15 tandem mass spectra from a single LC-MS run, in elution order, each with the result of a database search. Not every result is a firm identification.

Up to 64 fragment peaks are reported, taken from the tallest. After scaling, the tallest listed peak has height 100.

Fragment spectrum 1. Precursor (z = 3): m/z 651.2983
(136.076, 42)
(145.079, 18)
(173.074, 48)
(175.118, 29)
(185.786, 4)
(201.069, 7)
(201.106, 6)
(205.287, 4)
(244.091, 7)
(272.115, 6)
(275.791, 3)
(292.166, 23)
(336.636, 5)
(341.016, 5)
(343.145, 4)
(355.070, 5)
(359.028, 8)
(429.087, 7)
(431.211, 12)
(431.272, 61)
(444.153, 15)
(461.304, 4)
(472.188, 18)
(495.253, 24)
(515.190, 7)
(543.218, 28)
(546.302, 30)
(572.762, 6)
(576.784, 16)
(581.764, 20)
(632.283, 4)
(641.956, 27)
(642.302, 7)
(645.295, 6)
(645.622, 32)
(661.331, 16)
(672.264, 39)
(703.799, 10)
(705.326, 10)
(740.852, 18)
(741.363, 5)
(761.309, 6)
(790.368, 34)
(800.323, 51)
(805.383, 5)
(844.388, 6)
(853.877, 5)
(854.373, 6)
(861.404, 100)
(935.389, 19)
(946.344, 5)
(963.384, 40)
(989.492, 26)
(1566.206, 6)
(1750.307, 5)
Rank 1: M[Oxidation]VNE[Dehydrated]AEQYKAEDDKQR
Match probability: 0.60
Also possible: something unlisted [0.40]
What each peak is:
mz,ion
861.404,y7+
431.272,y3+
800.323,b7+
136.076,imm(Y)
963.384,b8+
672.264,b6+
790.368,y6+
645.622,precursor-NH3+++
546.302,y4+
175.118,y1+
543.218,b5+
989.492,y8+
495.253,y8++
292.166,int. YK
581.764,b10++
935.389,a8+
740.852,y12++
472.188,b4+
661.331,y5+
576.784,y9++
703.799,b12++
761.309,b13++
572.762,b10-H2O++
645.295,precursor-H2O+++
343.145,b3-H2O+

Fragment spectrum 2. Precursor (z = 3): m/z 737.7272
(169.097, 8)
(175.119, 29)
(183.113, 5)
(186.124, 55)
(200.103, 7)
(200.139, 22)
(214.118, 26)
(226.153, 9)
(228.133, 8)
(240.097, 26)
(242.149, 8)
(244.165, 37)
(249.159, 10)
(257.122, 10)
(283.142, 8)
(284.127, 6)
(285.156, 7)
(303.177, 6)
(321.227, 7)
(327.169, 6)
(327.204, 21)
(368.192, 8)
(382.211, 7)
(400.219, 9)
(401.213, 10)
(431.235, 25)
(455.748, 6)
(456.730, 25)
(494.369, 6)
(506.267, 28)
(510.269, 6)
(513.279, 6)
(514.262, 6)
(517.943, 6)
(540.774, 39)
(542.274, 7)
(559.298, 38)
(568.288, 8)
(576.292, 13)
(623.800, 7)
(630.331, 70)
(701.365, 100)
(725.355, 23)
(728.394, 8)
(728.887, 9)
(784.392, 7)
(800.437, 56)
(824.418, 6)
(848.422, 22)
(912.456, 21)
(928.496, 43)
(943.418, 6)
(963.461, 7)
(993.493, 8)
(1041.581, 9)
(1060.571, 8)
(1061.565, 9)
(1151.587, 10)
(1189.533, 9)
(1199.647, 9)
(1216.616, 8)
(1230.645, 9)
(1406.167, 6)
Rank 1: QATVQQQQVSALQVAAQQQR as its M+1 isotope
Match probability: 0.99
From protein: RRM domain-containing protein (TRIADDRAFT_64128, B3S3J8)
What each peak is:
mz,ion
701.365,y6+
630.331,y5+
800.437,y7+
928.496,y8+
559.298,y4+
175.119,y1+
431.235,y3+
200.139,int. VQ-CO
912.456,b8+
257.122,int. QQ
1151.587,b11-H2O+
1041.581,y9+
400.219,b4+
1199.647,y11+
242.149,int. LQ
228.133,int. VQ
283.142,b3-H2O+
382.211,b4-H2O+
784.392,b7+
200.103,b2+
542.274,y4-NH3+
510.269,b5-H2O+
284.127,b3-NH3+
303.177,y2+

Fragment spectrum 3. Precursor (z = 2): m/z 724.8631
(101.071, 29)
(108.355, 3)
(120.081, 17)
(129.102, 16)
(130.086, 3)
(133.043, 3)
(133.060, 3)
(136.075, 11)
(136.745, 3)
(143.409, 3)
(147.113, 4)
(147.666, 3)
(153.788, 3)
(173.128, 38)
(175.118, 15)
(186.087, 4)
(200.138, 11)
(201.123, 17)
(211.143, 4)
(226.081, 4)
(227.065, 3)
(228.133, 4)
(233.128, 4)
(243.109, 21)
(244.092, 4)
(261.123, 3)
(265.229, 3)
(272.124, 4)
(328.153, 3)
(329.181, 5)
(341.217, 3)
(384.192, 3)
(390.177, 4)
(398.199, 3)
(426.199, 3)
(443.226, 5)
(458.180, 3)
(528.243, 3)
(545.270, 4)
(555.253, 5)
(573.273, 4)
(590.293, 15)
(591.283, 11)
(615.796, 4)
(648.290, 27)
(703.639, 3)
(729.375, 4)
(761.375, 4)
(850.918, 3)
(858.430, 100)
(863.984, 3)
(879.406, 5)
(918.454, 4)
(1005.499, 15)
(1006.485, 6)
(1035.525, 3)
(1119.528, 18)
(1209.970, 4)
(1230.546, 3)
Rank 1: SLQNFPIGGETER as its M+1 isotope
Match probability: 0.99
From protein: fumarate hydratase (TRIADDRAFT_61292, B3SAK5)
What each peak is:
mz,ion
858.430,y8+
173.128,a2+
101.071,imm(Q)
648.290,y6+
243.109,int. QN
201.123,b2+
120.081,imm(F)
175.118,y1+
590.293,b5+
1005.499,y9+
443.226,b4+
329.181,b3+
761.375,y7+
226.081,int. GGE-H2O
244.092,int. GGE
390.177,int. QNF
615.796,y11-NH3++
211.143,int. PI
228.133,int. IGG
426.199,b4-NH3+

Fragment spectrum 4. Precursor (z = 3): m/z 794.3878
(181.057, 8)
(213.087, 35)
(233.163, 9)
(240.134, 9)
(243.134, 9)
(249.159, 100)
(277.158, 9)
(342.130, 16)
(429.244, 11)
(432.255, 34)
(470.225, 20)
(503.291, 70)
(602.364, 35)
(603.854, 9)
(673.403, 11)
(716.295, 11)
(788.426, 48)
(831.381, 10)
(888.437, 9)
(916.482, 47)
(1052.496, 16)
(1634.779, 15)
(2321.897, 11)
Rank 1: LYPDEKPDAGQSYQDAVASGRL as its M+1 isotope
Match probability: 0.90
From protein: T-complex protein 1 subunit alpha (TRIADDRAFT_63350, B3S2A0)
What each peak is:
mz,ion
249.159,a2+
503.291,y5+
788.426,y8+
916.482,y9+
213.087,int. PD
602.364,y6+
432.255,y4+
470.225,int. PDEK
1052.496,y20++
342.130,int. PDE
1634.779,y16+
673.403,y7+
277.158,b2+

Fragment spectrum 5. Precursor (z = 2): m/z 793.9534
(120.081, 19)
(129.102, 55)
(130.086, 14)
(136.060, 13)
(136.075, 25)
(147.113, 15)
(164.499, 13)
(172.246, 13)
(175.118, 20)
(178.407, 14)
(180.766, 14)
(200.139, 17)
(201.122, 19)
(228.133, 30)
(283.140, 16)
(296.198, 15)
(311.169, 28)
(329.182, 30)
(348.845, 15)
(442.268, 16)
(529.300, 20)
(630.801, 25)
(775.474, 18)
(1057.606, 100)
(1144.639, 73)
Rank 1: AGVTLSPANPVYVGIK as its M+1 isotope
Match probability: 0.90
From protein: Cytochrome P450 (TRIADDRAFT_22450, B3RRF2)
What each peak is:
mz,ion
1057.606,y10+
1144.639,y11+
129.102,y1-H2O+
228.133,b3+
329.182,b4+
311.169,b4-H2O+
136.075,imm(Y)
529.300,b6+
201.122,int. VT
775.474,y7+
200.139,a3+
283.140,int. PAN
442.268,b5+
147.113,y1+
130.086,y1-NH3+

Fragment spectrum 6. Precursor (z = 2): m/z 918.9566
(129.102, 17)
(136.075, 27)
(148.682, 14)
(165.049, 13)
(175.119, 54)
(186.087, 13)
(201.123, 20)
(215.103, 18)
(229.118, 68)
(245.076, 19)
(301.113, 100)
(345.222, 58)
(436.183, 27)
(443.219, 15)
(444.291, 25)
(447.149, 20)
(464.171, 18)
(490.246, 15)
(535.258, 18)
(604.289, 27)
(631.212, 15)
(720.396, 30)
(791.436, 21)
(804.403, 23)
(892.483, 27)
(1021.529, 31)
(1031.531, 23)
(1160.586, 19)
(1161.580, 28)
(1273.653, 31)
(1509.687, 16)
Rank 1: ANDYVIEINSINVEDK as its M+1 isotope
Match probability: 0.99
From protein: PDZ domain-containing protein (TRIADDRAFT_52081, B3RLQ2)
What each peak is:
mz,ion
301.113,b3+
1273.653,y11+
1161.580,y10+ 13C
604.289,y5+
136.075,imm(Y)
1031.531,y9+
804.403,y7+
447.149,b4-NH3+
1160.586,y10+
464.171,b4+
129.102,y1-H2O+
490.246,y4+
186.087,b2+

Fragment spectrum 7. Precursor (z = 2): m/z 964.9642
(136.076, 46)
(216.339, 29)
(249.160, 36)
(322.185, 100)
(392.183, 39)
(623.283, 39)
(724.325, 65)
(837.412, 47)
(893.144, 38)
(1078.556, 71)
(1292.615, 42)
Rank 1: LYDASSDVQILTDADFR
Match probability: 0.90
Mass error: -1.3 ppm | From protein: protein disulfide-isomerase (TRIADDRAFT_50999, B3SA60)
What each peak is:
mz,ion
322.185,y2+
1078.556,y9+
724.325,y6+
837.412,y7+
136.076,imm(Y)
392.183,b3+
623.283,y5+
249.160,a2+

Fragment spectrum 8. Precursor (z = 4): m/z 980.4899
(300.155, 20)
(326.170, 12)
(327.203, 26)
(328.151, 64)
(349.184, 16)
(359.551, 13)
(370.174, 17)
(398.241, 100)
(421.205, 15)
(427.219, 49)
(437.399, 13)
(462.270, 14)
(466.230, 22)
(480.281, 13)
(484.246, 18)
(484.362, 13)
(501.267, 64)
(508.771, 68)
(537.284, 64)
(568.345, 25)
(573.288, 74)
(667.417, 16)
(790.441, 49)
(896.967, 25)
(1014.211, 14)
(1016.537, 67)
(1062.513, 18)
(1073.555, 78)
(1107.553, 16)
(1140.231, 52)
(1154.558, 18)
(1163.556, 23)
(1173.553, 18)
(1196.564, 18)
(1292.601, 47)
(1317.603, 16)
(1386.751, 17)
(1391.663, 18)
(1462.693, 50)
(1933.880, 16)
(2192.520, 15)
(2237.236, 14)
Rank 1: SVSNLPPPEGIDVEFDEVSNPHQGTVVGPEGGTLISSR as its M+2 isotope
Match probability: 0.55
Also possible: something unlisted [0.45]
What each peak is:
mz,ion
1073.555,y11+
508.771,y10++
1016.537,y10+
501.267,b5+
537.284,y11++
790.441,y8+
300.155,int. EGI
484.246,b5-NH3+
370.174,b4-H2O+
349.184,y3+
421.205,int. PPPE
462.270,y4+

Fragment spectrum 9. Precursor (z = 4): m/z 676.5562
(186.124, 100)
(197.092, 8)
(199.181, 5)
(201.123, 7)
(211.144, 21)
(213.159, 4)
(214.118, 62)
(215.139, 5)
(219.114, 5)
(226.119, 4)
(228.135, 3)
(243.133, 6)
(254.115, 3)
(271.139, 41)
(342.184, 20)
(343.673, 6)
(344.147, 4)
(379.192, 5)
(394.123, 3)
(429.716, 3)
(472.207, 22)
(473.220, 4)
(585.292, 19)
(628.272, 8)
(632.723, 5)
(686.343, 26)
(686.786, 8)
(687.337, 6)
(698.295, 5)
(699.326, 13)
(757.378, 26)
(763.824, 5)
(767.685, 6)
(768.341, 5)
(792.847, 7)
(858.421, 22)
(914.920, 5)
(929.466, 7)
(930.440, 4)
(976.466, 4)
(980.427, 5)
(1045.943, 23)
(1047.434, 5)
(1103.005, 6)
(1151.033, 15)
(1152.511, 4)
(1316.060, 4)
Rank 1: NVGMPIMMMLHSDGSGDATATIC[Carbamidomethyl]HR as its M+1 isotope
Match probability: 0.99
From protein: methenyltetrahydrofolate cyclohydrolase (TRIADDRAFT_50697, B3S4R1)
What each peak is:
mz,ion
186.124,a2+
214.118,b2+
271.139,b3+
757.378,y6+
686.343,y5+
1045.943,y19++
858.421,y7+
472.207,y3+
211.144,int. PI
342.184,int. MPI
585.292,y4+
1151.033,y21++
197.092,b2-NH3+
792.847,y15++
929.466,y8+
343.673,y5++
767.685,y21+++
215.139,int. TI
914.920,y17++
379.192,y6++
980.427,y18++
254.115,b3-NH3+
429.716,y7++

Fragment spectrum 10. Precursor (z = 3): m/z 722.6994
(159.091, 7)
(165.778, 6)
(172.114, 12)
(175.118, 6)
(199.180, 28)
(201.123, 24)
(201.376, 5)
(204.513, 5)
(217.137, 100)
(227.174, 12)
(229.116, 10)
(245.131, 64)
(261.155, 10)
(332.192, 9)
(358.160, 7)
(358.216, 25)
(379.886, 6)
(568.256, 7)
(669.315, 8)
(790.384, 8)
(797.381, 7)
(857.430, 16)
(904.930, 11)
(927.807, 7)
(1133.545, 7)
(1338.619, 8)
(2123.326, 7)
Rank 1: MLLLEDIGFFEGSHLMANK as its M+1 isotope
Match probability: 0.90
From protein: U5 small nuclear ribonucleoprotein 200 kDa helicase (TRIADDRAFT_51100, B3SBW2)
What each peak is:
mz,ion
217.137,a2+
245.131,b2+
199.180,int. LL-CO
358.216,b3+
201.123,int. DI-CO
857.430,y8+
227.174,int. LL
261.155,y2+
229.116,int. DI
332.192,y3+
669.315,y12++
1133.545,y10+
358.160,int. LED

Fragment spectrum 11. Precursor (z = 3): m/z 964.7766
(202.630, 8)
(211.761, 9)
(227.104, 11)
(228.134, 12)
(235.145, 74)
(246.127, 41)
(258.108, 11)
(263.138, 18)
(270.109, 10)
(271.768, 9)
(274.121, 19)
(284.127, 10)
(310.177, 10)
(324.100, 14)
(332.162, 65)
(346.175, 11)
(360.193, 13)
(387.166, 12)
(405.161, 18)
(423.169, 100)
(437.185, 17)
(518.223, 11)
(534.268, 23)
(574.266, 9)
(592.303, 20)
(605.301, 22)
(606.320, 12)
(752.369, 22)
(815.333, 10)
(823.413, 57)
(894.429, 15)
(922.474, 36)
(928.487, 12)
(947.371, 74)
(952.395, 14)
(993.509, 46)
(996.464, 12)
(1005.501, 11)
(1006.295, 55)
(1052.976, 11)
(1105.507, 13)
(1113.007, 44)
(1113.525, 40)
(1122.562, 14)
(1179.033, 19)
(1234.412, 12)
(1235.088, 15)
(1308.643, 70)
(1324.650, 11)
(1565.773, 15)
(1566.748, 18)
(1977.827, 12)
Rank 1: VYC[Carbamidomethyl]LMGDGETAEGSIWEAVAFASHYK as its M+1 isotope
Match probability: 0.99
From protein: Transketolase (TRIADDRAFT_37809, B3S0U4)
What each peak is:
mz,ion
423.169,b3+
235.145,a2+
1308.643,y11+
823.413,y7+
993.509,y9+
1113.007,y21++
246.127,int. C[Carbamidomethyl]L-CO
922.474,y8+
534.268,y4+
752.369,y6+
605.301,y5+
274.121,int. C[Carbamidomethyl]L
263.138,b2+
405.161,b3-H2O+
437.185,int. YC[Carbamidomethyl]L
1235.088,y23++
1565.773,y14+
1122.562,y10+
324.100,int. YC[Carbamidomethyl]
387.166,int. WEA
258.108,int. AEG
310.177,y2+

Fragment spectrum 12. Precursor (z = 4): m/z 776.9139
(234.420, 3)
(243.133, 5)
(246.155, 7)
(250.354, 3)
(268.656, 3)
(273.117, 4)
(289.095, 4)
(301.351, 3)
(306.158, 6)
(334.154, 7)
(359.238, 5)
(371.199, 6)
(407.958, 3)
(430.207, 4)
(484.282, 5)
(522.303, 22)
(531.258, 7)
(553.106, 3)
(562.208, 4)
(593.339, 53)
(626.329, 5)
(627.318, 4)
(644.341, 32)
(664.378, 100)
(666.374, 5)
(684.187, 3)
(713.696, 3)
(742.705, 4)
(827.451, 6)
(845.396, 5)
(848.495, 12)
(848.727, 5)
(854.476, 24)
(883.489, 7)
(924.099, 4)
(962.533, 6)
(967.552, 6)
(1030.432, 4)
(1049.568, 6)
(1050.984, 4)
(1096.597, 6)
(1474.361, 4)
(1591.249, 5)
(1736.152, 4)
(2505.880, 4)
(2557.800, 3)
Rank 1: TPFGQLPILEVDDKVLC[Carbamidomethyl]QSNAIAAYLAR as its M+2 isotope
Match probability: 0.98
From protein: Uncharacterized protein (TRIADDRAFT_37628, B3RW70)
What each peak is:
mz,ion
664.378,y6+
593.339,y5+
644.341,b6+
854.476,b8+
522.303,y4+
848.495,y8+
883.489,b16++
246.155,y2+
531.258,b5+
1049.568,y10+
967.552,b9+
962.533,y9+
1096.597,b10+
359.238,y3+
626.329,b6-H2O+
243.133,int. LE
289.095,int. C[Carbamidomethyl]Q
430.207,int. PFGQ
273.117,int. SNA
627.318,b6-NH3+

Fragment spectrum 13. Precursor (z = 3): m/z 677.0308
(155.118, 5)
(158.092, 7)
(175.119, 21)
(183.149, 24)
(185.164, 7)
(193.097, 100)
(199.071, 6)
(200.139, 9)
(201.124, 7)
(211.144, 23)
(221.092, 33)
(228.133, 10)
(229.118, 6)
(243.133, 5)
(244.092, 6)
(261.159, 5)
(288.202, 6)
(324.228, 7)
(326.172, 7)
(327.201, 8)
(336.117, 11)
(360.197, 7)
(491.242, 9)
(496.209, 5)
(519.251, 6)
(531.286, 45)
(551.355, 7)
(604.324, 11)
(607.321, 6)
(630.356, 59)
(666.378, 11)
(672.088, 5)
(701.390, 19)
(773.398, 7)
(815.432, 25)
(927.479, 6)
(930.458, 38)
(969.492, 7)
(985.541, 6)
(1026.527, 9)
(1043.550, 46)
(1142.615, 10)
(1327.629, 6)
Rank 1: GYDPLLNLVLDNAVENLR as its M+1 isotope
Match probability: 0.99
From protein: Sm domain-containing protein (TRIADDRAFT_55150, B3RU44)
What each peak is:
mz,ion
193.097,a2+
630.356,y5+
1043.550,y9+
531.286,y4+
930.458,y8+
221.092,b2+
815.432,y7+
183.149,int. PL-CO
211.144,int. PL
175.119,y1+
701.390,y6+
336.117,b3+
1142.615,y10+
228.133,int. LN
200.139,int. LN-CO
1026.527,y9-NH3+
327.201,int. NLV
201.124,int. LD-CO
158.092,y1-NH3+
551.355,int. PLLNL
326.172,int. DPL
324.228,int. PLL
288.202,y2+
985.541,b9+
229.118,int. LD
244.092,int. EN

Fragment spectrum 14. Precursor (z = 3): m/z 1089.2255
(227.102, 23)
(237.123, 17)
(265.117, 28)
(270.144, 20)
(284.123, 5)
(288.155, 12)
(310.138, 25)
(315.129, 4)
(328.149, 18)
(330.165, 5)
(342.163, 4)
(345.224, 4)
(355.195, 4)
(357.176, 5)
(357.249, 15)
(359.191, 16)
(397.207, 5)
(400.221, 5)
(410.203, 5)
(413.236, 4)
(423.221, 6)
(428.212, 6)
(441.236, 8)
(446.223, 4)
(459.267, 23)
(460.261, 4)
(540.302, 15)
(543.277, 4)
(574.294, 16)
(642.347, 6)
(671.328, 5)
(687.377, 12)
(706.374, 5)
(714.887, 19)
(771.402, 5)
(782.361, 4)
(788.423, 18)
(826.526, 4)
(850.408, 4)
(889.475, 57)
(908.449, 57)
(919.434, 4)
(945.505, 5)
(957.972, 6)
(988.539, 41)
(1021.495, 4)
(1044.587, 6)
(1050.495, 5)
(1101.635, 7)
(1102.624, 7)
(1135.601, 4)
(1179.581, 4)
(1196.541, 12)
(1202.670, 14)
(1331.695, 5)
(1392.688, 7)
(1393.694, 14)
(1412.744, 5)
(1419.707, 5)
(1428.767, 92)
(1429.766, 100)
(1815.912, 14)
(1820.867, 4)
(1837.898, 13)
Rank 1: SSIASPVFSYQQSLENVPETLVTTIDNGLR
Match probability: 0.99
Mass error: +1.0 ppm | From protein: Mitochondrial-processing peptidase subunit beta (TRIADDRAFT_63547, B3RIC4)
What each peak is:
mz,ion
1429.766,y13+ 13C
1428.767,y13+
889.475,y8+
988.539,y9+
310.138,int. PET-H2O
227.102,int. PE
459.267,y4+
270.144,b3-H2O+
714.887,y13++
788.423,y7+
328.149,int. PET
574.294,y5+
359.191,b4+
540.302,int. PETLV
1202.670,y11+
1837.898,b17+
288.155,b3+
687.377,y6+
441.236,int. PETL
1101.635,y10+
428.212,b5-H2O+
642.347,b7+
357.176,int. LEN
771.402,b8-H2O+
706.374,y13-NH3++
330.165,int. SLE
543.277,b6+
446.223,b5+
345.224,y3+
1820.867,b17-NH3+
355.195,int. ASPV
1021.495,b10-H2O+

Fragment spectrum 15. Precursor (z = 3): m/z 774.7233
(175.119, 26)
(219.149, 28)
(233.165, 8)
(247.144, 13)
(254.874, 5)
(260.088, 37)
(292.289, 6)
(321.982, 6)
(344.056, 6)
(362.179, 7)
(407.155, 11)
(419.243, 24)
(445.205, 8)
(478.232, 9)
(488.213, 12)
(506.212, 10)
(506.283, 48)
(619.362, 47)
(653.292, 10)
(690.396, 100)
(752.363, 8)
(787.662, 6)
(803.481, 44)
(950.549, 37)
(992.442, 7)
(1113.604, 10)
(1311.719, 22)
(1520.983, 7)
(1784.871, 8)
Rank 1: SGDFVFVEEPTYFLALSMLR as its M+1 isotope
Match probability: 0.99
From protein: Aminotransferase class I/classII large domain-containing protein (TRIADDRAFT_53439, B3RP84)
What each peak is:
mz,ion
690.396,y6+
506.283,y4+
619.362,y5+
803.481,y7+
950.549,y8+
260.088,b3+
219.149,int. FV-CO
175.119,y1+
419.243,y3+
1311.719,y11+
247.144,int. FV
488.213,b5-H2O+
407.155,b4+
653.292,b6+
1113.604,y9+
752.363,b7+
992.442,b9-H2O+

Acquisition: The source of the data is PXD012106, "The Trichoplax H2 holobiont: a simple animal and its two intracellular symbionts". The sample material stems from Trichoplax sp. H2. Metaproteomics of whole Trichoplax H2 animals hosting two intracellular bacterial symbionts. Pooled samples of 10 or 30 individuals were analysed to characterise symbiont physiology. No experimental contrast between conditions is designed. Protein cleavage by trypsin. Mass spectrometer Q Exactive, fragmentation HCD.